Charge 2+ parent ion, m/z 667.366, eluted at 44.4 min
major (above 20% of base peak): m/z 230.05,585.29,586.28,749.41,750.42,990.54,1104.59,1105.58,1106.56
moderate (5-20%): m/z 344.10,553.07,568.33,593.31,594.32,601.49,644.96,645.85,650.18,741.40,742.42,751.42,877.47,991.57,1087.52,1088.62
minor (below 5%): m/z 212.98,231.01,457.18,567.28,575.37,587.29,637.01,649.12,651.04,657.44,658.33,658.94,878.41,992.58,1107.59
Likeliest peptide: AITHAVGVQLNPN [almost certain, 99%]
Formula: C58H96N18O18 | Monoisotopic mass: 1332.7150 Da | Matched intensity: 86% | Cleavages seen: 6 of 12
Fragment assignments:
- y2-NH3, 212.98
- y2, 230.05
- y3, 344.10
- y4, 457.18
- y5-H2O, 567.28
- y5-NH3, 568.33
- y5, 585.29
- y5 M+1, 586.28
- b6, 593.31
- b6 M+1, 594.32
- b12^2, 601.49
- p-H2O^2, 658.33
- y7, 741.40
- y7 M+1, 742.42
- b8, 749.41
- b8 M+1, 750.42
- b9, 877.47
- b9 M+1, 878.41
- b10, 990.54
- b10 M+1, 991.57
- b11-NH3, 1087.52
- b11-NH3 M+1, 1088.62
- b11, 1104.59
- b11 M+1, 1105.58

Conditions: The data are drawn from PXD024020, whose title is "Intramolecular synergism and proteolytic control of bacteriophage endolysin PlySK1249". Organisms in this study: Streptococcus agalactiae FSL S3-026 and Streptococcus dysgalactiae subsp. equisimilis SK1249. Digestion was done with trypsin. Fragment tolerance: 0.5 m/z.